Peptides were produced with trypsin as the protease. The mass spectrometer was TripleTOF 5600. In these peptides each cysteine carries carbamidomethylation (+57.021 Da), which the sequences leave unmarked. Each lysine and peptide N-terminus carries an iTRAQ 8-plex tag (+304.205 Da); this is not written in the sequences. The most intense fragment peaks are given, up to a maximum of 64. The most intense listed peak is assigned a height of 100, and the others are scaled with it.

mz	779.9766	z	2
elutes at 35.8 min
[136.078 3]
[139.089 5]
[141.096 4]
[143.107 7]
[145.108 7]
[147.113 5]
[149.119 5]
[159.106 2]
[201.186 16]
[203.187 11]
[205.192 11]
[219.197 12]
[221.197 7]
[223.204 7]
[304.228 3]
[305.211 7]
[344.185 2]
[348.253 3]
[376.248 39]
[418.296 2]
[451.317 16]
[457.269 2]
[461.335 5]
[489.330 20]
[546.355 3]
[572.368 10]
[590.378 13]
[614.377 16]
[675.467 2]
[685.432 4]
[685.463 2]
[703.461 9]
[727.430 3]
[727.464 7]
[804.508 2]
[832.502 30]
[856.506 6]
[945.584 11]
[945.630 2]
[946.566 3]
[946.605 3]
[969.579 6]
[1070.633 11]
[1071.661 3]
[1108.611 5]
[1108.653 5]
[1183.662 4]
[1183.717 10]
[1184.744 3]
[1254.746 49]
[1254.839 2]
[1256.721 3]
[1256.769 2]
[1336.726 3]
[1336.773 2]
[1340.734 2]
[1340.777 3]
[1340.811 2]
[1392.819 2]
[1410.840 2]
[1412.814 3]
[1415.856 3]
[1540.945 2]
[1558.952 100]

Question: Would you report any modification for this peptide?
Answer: Negative.

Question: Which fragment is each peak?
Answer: {"1558.95": "p", "376.25": "b1", "832.50": "b5", "489.33": "b2", "451.32": "y1", "614.38": "y2", "590.38": "b3", "945.58": "b6", "1070.63": "y6", "572.37": "b3-H2O", "1183.72": "y7", "703.46": "b4", "305.21": "cleaved tag", "727.46": "y3", "856.51": "y4", "969.58": "y5", "1108.65": "b7", "461.34": "a2", "348.25": "a1", "804.51": "a5", "675.47": "a4"}

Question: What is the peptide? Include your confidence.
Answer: ALTLEIYK
Match confidence: 0.99

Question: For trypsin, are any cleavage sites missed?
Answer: None were missed.

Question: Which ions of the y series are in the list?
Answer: y1, y2, y3, y4, y5, y6 and y7.